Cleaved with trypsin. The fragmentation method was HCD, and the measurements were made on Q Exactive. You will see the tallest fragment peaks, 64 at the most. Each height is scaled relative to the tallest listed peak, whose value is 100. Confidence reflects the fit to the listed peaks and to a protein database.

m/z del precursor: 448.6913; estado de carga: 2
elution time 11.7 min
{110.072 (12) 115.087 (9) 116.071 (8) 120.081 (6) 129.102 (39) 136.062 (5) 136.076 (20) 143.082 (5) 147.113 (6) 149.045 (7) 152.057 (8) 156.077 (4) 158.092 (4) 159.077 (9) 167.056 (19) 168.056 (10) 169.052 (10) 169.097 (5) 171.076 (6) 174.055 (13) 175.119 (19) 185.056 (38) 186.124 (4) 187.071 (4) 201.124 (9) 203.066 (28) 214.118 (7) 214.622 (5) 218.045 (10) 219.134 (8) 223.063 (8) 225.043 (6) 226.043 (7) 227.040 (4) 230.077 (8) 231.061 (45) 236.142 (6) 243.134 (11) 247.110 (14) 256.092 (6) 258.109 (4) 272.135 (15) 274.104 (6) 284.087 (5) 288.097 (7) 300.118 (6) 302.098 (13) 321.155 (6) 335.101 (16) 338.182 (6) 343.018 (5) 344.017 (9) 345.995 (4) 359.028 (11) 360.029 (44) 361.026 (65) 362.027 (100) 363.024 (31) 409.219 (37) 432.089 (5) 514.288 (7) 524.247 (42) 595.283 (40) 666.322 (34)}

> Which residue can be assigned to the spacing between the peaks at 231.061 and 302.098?
That is a gap of 71.037, so it matches alanine (A) (residue mass 71.037).

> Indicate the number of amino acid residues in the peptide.
8 residues.

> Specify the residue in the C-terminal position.
Arginine, i.e. R.

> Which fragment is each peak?
175.12 [y1 +R], 338.18 [y2 +Y], 409.22 [y3 +A], 524.25 [y4 +D], 595.28 [y5 +A], 666.32 [y6 +A], 231.06 [b2 +DD], 302.10 [b3 +A], 158.09 [y1-NH3], 321.16 [y2-NH3], 284.09 [b3-H2O], 203.07 [a2], 274.10 [a3], 258.11 [int. DAA], 136.08 [immonium Y]

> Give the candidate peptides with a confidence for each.
DDAADAYR 99%